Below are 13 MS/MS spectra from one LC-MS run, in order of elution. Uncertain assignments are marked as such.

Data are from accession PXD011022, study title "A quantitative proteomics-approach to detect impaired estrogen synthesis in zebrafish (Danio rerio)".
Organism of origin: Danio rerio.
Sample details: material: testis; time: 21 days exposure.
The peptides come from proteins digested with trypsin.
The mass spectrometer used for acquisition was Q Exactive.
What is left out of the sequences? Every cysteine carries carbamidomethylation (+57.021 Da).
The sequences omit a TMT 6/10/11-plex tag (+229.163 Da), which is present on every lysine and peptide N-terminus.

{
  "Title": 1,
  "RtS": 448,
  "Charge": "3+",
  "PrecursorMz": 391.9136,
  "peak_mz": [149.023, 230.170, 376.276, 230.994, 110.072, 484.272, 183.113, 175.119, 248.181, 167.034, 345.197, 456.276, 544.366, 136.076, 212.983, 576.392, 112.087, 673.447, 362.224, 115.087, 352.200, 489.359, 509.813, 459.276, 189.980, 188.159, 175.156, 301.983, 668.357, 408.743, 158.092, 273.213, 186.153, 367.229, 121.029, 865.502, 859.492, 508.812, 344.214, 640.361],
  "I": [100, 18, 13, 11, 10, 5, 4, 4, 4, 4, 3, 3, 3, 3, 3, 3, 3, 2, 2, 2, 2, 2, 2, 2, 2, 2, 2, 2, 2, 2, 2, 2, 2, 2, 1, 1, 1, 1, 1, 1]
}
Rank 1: no reliable match

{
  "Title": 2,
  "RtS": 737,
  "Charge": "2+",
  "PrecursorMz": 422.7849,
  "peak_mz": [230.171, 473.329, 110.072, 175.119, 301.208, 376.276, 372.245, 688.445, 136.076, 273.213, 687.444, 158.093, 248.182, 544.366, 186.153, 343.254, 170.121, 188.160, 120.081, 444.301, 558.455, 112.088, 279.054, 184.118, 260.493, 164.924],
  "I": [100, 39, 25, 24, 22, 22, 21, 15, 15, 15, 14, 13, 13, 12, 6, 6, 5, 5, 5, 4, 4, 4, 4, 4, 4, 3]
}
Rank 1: unidentified

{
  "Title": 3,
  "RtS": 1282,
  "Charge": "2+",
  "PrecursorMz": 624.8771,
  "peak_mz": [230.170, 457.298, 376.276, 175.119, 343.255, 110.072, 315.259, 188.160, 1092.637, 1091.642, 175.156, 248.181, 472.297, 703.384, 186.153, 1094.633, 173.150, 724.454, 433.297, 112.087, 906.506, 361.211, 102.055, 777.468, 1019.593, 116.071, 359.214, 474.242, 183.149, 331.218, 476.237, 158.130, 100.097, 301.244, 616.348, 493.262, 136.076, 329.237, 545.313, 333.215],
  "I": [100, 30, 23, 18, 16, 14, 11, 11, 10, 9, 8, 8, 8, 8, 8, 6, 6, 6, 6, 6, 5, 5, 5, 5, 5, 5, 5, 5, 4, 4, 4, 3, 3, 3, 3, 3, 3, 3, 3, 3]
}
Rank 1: LESGSIGK
Assignment confidence: 0.90
Modified residues: only the fixed ones
Mass error: -7.6 ppm
Explained intensity: 49%
Interpreted peaks:
102.055 immonium E
230.170 cleaved tag
315.259 a1+
343.255 b1+
376.276 y1+
433.297 y2+
472.297 b2+
616.348 b4+
703.384 b5+
777.468 y6+
906.506 y7+

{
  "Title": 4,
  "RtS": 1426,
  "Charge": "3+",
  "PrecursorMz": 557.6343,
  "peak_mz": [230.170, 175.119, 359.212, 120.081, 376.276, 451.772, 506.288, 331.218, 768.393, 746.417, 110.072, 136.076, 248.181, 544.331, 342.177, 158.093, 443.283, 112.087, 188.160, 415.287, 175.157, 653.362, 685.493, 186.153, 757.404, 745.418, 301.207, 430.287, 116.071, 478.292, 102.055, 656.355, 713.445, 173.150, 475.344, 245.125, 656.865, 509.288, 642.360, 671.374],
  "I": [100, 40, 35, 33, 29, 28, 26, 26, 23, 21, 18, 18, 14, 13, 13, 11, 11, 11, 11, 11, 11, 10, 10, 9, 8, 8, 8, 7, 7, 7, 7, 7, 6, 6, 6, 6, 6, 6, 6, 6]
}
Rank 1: unassigned

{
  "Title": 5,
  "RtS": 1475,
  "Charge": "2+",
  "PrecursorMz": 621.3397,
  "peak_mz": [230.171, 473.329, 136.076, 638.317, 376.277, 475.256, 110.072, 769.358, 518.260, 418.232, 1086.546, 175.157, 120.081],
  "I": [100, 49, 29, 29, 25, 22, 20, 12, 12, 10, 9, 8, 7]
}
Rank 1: GMGYMPK
Assignment confidence: 0.90
Modified residues: only the fixed ones
Mass error: -5.3 ppm
Explained intensity: 83%
Interpreted peaks:
136.076 immonium Y
230.171 cleaved tag
376.277 y1+
418.232 b2+
473.329 y2+
475.256 b3+
638.317 b4+
769.358 b5+

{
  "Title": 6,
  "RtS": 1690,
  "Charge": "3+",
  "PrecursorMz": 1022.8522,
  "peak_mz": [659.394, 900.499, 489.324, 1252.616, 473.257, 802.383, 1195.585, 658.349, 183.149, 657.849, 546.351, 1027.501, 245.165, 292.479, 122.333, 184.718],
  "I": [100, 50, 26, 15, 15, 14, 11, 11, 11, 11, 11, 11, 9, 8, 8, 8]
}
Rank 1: no peptide assigned

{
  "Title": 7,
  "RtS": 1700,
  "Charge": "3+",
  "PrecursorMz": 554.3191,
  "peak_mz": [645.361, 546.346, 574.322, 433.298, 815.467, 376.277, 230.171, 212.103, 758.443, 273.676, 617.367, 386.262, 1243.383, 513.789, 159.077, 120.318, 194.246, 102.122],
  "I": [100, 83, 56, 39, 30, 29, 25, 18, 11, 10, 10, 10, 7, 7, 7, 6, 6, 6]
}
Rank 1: no reliable match

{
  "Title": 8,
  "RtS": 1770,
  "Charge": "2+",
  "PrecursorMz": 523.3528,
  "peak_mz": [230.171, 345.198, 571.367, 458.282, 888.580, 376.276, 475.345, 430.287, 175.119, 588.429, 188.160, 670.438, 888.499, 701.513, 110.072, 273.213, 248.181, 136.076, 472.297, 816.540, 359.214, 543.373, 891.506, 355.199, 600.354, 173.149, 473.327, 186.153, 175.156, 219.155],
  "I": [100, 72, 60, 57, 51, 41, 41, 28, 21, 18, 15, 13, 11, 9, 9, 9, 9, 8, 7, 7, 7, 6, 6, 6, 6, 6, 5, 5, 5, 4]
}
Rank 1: no reliable match

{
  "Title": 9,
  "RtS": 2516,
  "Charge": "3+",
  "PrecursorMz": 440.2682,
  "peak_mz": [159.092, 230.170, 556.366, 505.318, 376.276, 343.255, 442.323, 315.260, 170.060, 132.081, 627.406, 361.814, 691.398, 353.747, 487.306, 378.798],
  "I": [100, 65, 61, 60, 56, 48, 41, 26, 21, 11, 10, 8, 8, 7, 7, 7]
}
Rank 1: not identified

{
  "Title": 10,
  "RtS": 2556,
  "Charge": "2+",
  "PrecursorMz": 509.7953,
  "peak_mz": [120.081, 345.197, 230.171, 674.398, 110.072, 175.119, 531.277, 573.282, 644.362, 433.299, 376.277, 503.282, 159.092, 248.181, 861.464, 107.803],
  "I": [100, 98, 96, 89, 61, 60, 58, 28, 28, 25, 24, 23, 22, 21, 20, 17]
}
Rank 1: unidentified

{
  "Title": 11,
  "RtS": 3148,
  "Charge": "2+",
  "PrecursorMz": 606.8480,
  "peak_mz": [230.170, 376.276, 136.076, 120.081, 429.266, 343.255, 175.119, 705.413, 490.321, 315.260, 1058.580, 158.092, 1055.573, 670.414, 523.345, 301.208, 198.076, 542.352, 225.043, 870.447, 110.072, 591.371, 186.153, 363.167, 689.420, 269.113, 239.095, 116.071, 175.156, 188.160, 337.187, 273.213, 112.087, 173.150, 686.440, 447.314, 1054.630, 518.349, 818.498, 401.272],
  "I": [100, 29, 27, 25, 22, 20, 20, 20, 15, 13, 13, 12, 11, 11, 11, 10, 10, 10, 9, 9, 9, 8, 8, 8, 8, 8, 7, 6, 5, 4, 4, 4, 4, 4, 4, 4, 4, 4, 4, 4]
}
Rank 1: IFTNLYGR
Assignment confidence: 0.75
Other possibilities: IFQSYGIR (0.05)
Interpreted peaks under the best match:
112.087 immonium R-NH3
120.081 immonium F
136.076 immonium Y
158.092 y1-NH3+
175.119 y1+
230.170 cleaved tag
315.260 a1+
343.255 b1+
363.167 int FTN
490.321 b2+
591.371 b3+
705.413 b4+
818.498 b5+
870.447 y7+

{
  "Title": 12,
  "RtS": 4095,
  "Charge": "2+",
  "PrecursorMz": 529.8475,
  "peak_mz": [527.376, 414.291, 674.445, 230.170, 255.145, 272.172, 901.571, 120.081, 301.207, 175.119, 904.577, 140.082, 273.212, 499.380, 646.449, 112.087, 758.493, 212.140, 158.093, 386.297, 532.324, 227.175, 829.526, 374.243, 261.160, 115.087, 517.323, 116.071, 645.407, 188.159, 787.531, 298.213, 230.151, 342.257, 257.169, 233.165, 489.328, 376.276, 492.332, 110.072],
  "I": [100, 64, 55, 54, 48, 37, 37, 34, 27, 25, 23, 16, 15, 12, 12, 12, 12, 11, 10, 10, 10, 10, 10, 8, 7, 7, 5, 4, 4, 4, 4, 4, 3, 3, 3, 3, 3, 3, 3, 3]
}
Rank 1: ALLFIPR
Assignment confidence: 0.85
Modified residues: only the fixed ones
Mass error: -4.4 ppm
Explained intensity: 80%
Interpreted peaks:
112.087 immonium R-NH3
120.081 immonium F
158.093 y1-NH3+
175.119 y1+
227.175 int LL
230.170 cleaved tag
233.165 int LF-CO
255.145 y2-NH3+
261.160 int LF
272.172 y2+
273.212 a1+
301.207 b1+
374.243 int LLF
386.297 a2+
414.291 b2+
499.380 a3+
527.376 b3+
532.324 y4+
645.407 y5+
646.449 a4+
674.445 b4+
758.493 y6+
787.531 b5+

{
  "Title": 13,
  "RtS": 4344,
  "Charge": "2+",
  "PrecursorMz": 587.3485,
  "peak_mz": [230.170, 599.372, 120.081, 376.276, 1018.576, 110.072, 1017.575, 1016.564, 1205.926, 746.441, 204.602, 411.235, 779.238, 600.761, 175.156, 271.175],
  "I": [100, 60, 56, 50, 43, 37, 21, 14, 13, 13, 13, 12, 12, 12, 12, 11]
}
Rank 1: no peptide assigned